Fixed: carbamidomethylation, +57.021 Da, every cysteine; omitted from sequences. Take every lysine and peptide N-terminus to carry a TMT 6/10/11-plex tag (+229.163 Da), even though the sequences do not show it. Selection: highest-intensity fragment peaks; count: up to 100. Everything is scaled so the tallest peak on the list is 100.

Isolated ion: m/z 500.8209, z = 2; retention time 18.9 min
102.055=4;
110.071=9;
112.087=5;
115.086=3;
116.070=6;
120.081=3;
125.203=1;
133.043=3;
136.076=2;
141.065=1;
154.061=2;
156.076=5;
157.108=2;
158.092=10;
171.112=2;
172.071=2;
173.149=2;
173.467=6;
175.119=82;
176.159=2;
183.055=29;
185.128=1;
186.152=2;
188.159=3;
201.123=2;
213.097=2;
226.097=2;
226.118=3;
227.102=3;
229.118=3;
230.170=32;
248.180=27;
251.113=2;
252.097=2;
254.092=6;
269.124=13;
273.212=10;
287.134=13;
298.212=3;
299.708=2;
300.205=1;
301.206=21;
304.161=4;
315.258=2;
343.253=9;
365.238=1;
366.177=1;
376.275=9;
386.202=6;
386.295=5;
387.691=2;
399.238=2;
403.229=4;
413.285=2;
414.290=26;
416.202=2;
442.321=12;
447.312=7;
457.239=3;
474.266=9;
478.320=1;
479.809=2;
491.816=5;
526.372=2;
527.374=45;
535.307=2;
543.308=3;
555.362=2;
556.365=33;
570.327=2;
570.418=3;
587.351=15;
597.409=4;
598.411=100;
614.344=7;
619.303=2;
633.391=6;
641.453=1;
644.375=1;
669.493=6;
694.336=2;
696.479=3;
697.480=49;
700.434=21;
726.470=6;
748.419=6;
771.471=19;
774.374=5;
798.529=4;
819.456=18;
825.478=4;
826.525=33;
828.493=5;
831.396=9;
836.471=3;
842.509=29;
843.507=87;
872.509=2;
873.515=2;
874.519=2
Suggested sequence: ALLAVER (secure, 99%)
Chemical formula: C42[13C]4H82N11[15N]O12; Monoisotopic mass: 999.6280 Da; Mass error: -0.7 ppm; Intensity explained: 53%; Bonds covered: 6 of 6; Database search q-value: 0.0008; Protein: Cns1/TTC4 wheel domain-containing protein (CTHT_0038690, G0S8N2); Position in protein: 215-221; Neutral mass: 999.627 Da; Order not fixed by the main ion series: none
Peak identities: 175.12 is y1 +R | 304.16 is y2 +E | 403.23 is y3 +V | 474.27 is y4 +A | 587.35 is y5 +L | 700.43 is y6 +L | 301.21 is b1 +A | 414.29 is b2 +L | 527.37 is b3 +L | 598.41 is b4 +A | 697.48 is b5 +V | 826.53 is b6 +E | 157.11 is y1-H2O | 158.09 is y1-NH3 | 287.13 is y2-NH3 | 386.20 is y3-NH3 | 457.24 is y4-NH3 | 570.33 is y5-NH3 | 273.21 is a1 | 386.30 is a2 | 570.42 is a4 | 798.53 is a6 | 491.82 is precursor-H2O++ | 171.11 is int AV | 185.13 is int LA | 201.12 is int VE-CO | 229.12 is int VE | 298.21 is int LLA | 102.06 is imm. E | 112.09 is imm. R-NH3 | 230.17 is tag ion

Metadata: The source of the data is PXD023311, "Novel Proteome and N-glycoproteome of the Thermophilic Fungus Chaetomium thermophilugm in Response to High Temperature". Source organism: Thermochaetoides thermophila. The sample: strain: CGMCC 3.17990; material: mycelium; medium: CCM medium; time: 3 days growth; temperature: 30, 50 and 55 °C mixed in one TMT set; fraction: 12. The peptides result from digestion with trypsin. Fragmentation by HCD; spectra measured on Q Exactive Plus.